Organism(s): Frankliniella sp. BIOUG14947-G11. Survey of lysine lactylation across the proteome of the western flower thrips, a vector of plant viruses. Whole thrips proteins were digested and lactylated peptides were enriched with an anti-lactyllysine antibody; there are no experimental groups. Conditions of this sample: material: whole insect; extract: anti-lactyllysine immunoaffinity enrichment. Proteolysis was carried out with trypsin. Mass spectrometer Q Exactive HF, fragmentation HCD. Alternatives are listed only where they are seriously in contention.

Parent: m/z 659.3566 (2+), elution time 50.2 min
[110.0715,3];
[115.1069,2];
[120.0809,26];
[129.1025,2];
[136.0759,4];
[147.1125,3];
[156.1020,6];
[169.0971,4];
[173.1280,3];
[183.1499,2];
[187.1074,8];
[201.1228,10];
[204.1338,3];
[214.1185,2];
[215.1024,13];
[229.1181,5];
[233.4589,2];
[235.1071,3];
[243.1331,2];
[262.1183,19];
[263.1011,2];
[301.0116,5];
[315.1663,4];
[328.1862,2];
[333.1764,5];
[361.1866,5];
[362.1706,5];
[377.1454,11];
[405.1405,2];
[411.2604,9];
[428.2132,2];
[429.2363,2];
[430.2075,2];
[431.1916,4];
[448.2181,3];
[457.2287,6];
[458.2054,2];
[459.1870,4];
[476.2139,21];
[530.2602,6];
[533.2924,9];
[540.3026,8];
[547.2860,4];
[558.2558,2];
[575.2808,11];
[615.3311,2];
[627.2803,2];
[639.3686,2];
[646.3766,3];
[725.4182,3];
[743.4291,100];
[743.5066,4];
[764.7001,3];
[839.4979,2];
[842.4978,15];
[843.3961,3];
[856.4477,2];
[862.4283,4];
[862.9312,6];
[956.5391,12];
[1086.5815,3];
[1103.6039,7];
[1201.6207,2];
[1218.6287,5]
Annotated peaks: 120.0809 = imm F; 129.1025 = y1-18; 147.1125 = y1; 187.1074 = a2; 204.1338 = y2; 214.1185 = int NV; 215.1024 = b2; 235.1071 = int DF-28; 262.1183 = int FN; 263.1011 = int DF; 315.1663 = y3-18; 333.1764 = y3; 361.1866 = int FNV; 362.1706 = b3; 377.1454 = int DFN; 411.2604 = int PLK[Lactyl]; 448.2181 = a4; 458.2054 = b4-18; 459.1870 = b4-17; 476.2139 = b4; 533.2924 = y4; 540.3026 = int PLK[Lactyl]E; 547.2860 = a5; 558.2558 = b5-17; 575.2808 = b5; 646.3766 = y5; 725.4182 = y6-18; 743.4291 = y6; 842.4978 = y7; 956.5391 = y8; 1086.5815 = y9-17; 1103.6039 = y9; 1218.6287 = y10
ID: VDFNVPLK[Lactyl]EGK [0.90]
Precursor error: +0.8 ppm; Matched intensity: 76%; Bonds covered: 10 of 10; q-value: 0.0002; From protein: Phosphoglycerate kinase (LOC113211422, A0A6J1T4L8); Residues the ladder does not order: none